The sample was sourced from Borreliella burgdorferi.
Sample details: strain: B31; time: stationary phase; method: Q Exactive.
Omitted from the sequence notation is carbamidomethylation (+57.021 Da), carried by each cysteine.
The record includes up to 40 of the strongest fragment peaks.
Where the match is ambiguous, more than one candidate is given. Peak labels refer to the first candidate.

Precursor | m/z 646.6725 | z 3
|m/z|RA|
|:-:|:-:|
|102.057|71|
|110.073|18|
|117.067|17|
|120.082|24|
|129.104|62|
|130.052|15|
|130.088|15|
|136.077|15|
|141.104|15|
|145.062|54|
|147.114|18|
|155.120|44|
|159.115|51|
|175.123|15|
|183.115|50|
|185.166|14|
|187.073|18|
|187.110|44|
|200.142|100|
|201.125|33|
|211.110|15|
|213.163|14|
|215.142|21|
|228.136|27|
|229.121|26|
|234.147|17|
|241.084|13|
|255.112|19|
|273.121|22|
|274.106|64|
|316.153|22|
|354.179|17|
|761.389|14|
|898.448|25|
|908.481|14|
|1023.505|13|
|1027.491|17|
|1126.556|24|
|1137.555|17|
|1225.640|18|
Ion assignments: none
Leading candidate: none found
Observed mass: 1936.996 Da